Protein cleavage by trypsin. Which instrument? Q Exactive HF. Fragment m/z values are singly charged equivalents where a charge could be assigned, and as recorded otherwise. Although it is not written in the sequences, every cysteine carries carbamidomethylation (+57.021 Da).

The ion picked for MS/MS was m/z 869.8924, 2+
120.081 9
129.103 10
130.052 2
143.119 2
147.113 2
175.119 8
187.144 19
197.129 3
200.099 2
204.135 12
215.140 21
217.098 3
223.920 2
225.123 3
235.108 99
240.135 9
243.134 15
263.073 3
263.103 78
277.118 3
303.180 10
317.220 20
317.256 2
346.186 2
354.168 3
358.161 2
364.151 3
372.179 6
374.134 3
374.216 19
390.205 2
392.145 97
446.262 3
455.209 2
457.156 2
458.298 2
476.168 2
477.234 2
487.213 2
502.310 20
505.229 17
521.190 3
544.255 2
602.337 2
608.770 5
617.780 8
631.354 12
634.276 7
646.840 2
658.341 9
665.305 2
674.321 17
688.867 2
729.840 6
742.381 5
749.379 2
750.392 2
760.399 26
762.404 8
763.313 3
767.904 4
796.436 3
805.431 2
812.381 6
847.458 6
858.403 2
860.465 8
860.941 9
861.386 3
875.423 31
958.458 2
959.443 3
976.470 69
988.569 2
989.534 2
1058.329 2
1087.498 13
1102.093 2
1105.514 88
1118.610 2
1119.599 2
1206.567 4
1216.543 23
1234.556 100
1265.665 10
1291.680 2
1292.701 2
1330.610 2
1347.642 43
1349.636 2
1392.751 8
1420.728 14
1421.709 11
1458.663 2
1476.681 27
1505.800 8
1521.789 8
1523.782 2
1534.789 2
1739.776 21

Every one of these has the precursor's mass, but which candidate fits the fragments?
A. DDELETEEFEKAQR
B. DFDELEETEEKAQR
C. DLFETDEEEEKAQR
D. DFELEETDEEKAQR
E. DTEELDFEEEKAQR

D, that is, DFELEETDEEKAQR.

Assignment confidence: confident
Annotation:
mz,ion
120.08,imm F
175.12,y1
215.14,internal EL-28
225.12,internal EL-18
235.11,a2
243.13,internal EL
263.10,b2
277.12,internal FE
303.18,y2
354.17,internal ELE-18
364.15,a3
372.18,internal ELE
374.13,b3-18
374.22,y3
390.21,internal FEL
392.15,b3
477.23,a4
502.31,y4
505.23,b4
544.26,y9-18^2+
608.77,y10-18^2+
617.78,y10^2+
631.35,y5
634.28,b5
674.32,y11^2+
729.84,y12-18^2+
742.38,y6-18
760.40,y6
763.31,b6
812.38,y13^2+
858.40,y7-17
861.39,p-17^2+
875.42,y7
958.46,y8-18
959.44,y8-17
976.47,y8
1087.50,y9-18
1105.51,y9
1216.54,y10-18
1234.56,y10
1330.61,y11-17
1347.64,y11
1458.66,y12-18
1476.68,y12